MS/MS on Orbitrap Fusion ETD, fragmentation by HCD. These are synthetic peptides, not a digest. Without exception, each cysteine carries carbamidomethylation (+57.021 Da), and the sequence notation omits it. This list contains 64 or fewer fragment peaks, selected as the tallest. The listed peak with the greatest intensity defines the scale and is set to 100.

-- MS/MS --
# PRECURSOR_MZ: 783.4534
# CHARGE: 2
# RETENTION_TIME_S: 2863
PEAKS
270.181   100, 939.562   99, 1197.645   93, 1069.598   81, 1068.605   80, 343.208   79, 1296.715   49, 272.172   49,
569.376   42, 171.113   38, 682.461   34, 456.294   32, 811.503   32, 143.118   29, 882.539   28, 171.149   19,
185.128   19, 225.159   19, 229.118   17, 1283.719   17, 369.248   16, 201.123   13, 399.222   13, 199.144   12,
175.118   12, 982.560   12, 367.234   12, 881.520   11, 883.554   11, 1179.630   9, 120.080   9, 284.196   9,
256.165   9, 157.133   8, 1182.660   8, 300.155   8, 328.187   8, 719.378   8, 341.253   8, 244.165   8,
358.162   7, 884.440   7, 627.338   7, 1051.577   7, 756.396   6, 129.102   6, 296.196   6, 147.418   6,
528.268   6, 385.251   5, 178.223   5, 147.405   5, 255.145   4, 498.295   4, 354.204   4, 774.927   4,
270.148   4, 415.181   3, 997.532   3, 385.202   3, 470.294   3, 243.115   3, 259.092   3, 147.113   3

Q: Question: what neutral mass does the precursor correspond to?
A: Take the m/z, subtract 1.00728, multiply what remains by 2, and you get 1564.892 Da.

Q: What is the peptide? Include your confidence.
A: GIVVEEGAEILLAPR
Certainty: 90%

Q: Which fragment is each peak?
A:
* 175.118 = y(1)
* 272.172 = y(2)
* 343.208 = y(3)
* 456.294 = y(4)
* 569.376 = y(5)
* 682.461 = y(6)
* 811.503 = y(7)
* 882.539 = y(8)
* 939.562 = y(9)
* 1068.605 = y(10)
* 1197.645 = y(11)
* 1296.715 = y(12)
* 171.113 = b(2)
* 270.181 = b(3)
* 369.248 = b(4)
* 498.295 = b(5)
* 627.338 = b(6)
* 884.440 = b(9)
* 255.145 = y(2)-NH3
* 1051.577 = y(10)-NH3
* 1179.630 = y(11)-H2O
* 143.118 = a(2)
* 341.253 = a(4)
* 470.294 = a(5)
* 774.927 = parent-NH3 2+
* 157.133 = internal LA-CO
* 171.149 = internal VV-CO
* 185.128 = internal LA
* 199.144 = internal VV
* 201.123 = internal VE-CO
* 229.118 = internal VE
* 259.092 = internal EE
* 328.187 = internal VVE
* 358.162 = internal VEE
* 415.181 = internal VEEG
* 883.554 = y(8) 13C
* 1069.598 = y(10) 13C

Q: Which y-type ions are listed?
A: y1, y2, y3, y4, y5, y6, y7, y8, y9, y10, y11 and y12.

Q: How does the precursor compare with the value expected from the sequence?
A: The calculated m/z equals 783.4485; accordingly, the error equals +6.2 ppm.

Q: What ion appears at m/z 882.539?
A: The peak at m/z 882.539 is assigned to y(8), which represents the last 8 residues (AEILLAPR), charge 1+.

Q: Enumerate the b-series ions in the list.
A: b2, b3, b4, b5, b6 and b9.